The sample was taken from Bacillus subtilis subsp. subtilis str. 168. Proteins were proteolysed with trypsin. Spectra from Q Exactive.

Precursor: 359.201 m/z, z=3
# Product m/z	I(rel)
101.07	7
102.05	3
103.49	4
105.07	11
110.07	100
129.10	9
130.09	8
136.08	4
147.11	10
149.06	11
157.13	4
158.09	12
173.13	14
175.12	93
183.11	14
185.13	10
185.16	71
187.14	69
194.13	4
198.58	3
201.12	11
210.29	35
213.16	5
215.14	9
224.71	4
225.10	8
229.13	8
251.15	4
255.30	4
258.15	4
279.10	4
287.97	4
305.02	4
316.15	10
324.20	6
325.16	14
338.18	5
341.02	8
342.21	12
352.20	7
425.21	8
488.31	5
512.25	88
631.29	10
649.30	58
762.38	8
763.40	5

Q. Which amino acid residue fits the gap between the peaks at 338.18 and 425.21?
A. A gap of 87.03 fits serine (S), residue mass 87.03.

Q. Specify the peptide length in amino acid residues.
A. 9 residues long.

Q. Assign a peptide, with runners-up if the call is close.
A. LVTLHSSYR
Estimated probability: 0.99

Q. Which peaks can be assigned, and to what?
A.
| m/z | ion |
|---|---|
| 175.12 | y1 |
| 338.18 | y2 |
| 425.21 | y3 |
| 512.25 | y4 |
| 649.30 | y5 |
| 325.16 | y5²⁺ |
| 762.38 | y6 |
| 213.16 | b2 |
| 158.09 | y1-NH3 |
| 631.29 | y5-H2O |
| 316.15 | y5-H2O²⁺ |
| 185.16 | a2 |
| 173.13 | internal VT-CO |
| 183.11 | internal VT-H2O |
| 187.14 | internal TL-CO |
| 201.12 | internal VT |
| 215.14 | internal TL |
| 225.10 | internal HS |
| 251.15 | internal LH |
| 352.20 | internal TLH |
| 110.07 | imm. H |
| 136.08 | imm. Y |